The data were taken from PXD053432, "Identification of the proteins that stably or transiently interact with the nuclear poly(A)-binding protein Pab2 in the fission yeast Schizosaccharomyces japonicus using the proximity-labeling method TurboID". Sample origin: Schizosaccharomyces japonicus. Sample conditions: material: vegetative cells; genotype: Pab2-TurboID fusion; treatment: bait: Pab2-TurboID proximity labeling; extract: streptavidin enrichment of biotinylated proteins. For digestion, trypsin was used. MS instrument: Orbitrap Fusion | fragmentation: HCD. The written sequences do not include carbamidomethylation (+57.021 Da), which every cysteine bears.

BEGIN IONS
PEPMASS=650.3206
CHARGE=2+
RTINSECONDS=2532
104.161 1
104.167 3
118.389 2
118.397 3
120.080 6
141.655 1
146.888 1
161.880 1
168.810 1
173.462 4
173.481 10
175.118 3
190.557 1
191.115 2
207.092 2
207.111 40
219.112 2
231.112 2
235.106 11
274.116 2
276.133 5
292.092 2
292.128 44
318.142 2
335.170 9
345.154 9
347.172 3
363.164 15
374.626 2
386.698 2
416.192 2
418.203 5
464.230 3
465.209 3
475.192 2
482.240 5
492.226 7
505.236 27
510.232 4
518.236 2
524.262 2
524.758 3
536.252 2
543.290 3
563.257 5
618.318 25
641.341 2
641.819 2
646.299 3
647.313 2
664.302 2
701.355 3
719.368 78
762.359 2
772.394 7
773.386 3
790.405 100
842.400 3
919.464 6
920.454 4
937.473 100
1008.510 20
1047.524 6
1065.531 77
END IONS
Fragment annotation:
y1 +R 175.118
y3 +NE 418.203
y4 +S 505.236
y5 +L 618.318
y6 +T 719.368
y7 +A 790.405
y8 +F 937.473
y9 +A 1008.510
y10 +G 1065.531
b2 +SF 235.106
b3 +G 292.128
b4 +A 363.164
b5 +F 510.232
y6-18 701.355
y7-18 772.394
y7-18^2+ 386.698
y8-18 919.464
y8-17 920.454
y10-18 1047.524
y10-18^2+ 524.262
y10-17^2+ 524.758
b3-18 274.116
b4-18 345.154
b5-18 492.226
b6-18 563.257
b7-18 664.302
a2 207.111
a4 335.170
a5 482.240
internal AF 219.112
internal FGA 276.133
internal GAFA 347.172
imm. F 120.080
Putative peptide: SFGAFATLSNER
Assignment confidence: 99%
Could also be: none
Mods: none | Elemental formula: C57H86N16O19 | Error: +0.9 ppm | Explained intensity: 90% | Bonds covered: 9 of 11 | From protein: 60S ribosomal protein L13 (rpl13b, B6JYE7) | Residues: 172-183 | Taxon: Schizosaccharomyces japonicus | Precursor neutral mass: 1298.627 Da | Order taken from the database: S1-F2, N10-E11